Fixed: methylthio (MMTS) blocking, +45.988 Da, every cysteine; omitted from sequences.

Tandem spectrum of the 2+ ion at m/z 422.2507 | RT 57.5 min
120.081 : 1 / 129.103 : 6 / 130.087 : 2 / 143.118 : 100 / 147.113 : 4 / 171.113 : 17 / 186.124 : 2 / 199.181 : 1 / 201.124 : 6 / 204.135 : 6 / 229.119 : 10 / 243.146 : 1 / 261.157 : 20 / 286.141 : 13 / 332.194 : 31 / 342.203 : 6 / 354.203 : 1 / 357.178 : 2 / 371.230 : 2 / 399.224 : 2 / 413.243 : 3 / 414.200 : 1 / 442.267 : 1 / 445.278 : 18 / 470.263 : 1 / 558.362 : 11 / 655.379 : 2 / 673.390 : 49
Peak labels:
147.113 → y1 +K
204.135 → y2 +G
261.157 → y3 +G
332.194 → y4 +A
445.278 → y5 +I
558.362 → y6 +L
673.390 → y7 +D
171.113 → b2 +GI
286.141 → b3 +D
399.224 → b4 +L
129.103 → y1-H2O
130.087 → y1-NH3
186.124 → y2-H2O
243.146 → y3-H2O
655.379 → y7-H2O
143.118 → a2
371.230 → a4
413.243 → precursor-H2O++
201.124 → int. ID-CO
229.119 → int. ID
342.203 → int. IDL
Sequences that fit: {"GIDLIAGGK": 0.99}
Modified residues: none
Monoisotopic mass: 842.4862 Da
Explained intensity: 97%
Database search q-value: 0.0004
Neutral mass: 842.487 Da

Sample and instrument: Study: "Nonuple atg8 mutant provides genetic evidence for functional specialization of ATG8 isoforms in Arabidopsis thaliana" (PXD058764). Sample source (organism): Arabidopsis thaliana. The sample: strain: Col-0; material: seedlings, 7-day-old; extract: streptavidin pull-down of biotinylated proteins, on-bead trypsin digest. Peptides were produced with trypsin as the protease. For these measurements the instrument was Orbitrap Exploris 480 and fragmentation was done by HCD.